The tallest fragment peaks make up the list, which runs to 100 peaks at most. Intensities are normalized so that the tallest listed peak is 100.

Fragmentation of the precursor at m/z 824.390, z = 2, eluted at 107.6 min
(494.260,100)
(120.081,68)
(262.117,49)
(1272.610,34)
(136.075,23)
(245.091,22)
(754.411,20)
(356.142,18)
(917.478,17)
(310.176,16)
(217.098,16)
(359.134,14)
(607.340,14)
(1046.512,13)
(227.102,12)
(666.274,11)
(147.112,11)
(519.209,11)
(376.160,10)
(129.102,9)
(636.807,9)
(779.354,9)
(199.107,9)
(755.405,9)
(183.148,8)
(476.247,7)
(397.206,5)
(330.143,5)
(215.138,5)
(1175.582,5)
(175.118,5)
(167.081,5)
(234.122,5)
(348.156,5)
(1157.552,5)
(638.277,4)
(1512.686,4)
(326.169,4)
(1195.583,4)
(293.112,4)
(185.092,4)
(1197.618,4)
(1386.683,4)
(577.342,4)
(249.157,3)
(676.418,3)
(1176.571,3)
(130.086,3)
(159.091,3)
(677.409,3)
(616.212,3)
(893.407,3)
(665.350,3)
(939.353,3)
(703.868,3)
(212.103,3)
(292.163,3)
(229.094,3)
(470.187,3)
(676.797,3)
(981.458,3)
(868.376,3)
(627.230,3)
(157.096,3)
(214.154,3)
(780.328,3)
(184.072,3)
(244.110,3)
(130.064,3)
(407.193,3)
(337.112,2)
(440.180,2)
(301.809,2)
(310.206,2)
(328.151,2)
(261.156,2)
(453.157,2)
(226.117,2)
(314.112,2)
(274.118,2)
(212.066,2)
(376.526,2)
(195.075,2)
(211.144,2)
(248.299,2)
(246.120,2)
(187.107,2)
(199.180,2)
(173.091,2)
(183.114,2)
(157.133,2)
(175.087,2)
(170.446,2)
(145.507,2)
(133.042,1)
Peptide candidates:
  FNNPEEYFLPSYK, 0.99
PTMs: none
Chemical formula: C79H106N16O23
Calculated monoisotopic mass: 1646.7617 Da
Intensity explained: 77%
Cleavages seen: 10 of 12
Order taken from the database: F1-N2, P4-E5
Peak annotations:
- immonium F, 120.081
- y1-H2O, 129.102
- y1-NH3, 130.086
- immonium Y, 136.075
- y1, 147.112
- int. PS-CO, 157.096
- int. PS-H2O, 167.081
- int. LP-CO, 183.148
- int. PS, 185.092
- int. PE-CO, 199.107
- int. LP, 211.144
- int. NP, 212.103
- int. PE, 227.102
- int. NN, 229.094
- a2, 234.122
- b2-H2O, 244.110
- b2-NH3, 245.091
- b2, 262.117
- y2-H2O, 292.163
- int. EY, 293.112
- y2, 310.176
- int. PSY-H2O, 330.143
- int. PSY, 348.156
- int. PEE, 356.142
- b3-NH3, 359.134
- b3, 376.160
- y3, 397.206
- int. EYF, 440.180
- int. NPEE, 470.187
- y4-H2O, 476.247
- y4, 494.260
- int. PEEY, 519.209
- y5, 607.340
- y10²⁺, 636.807
- int. PEEYF, 666.274
- y6, 754.411
- int. PEEYFL, 779.354
- y7, 917.478
- y8, 1046.512
- y9-H2O, 1157.552
- y10, 1272.610

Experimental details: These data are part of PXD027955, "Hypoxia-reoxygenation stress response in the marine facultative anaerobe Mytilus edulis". The sample was sourced from Mytilus edulis. Conditions of this sample: material: digestive gland mitochondria; extract: phosphoprotein enrichment; treatment: normoxic control. enzyme=trypsin. The spectra were recorded on Q Exactive.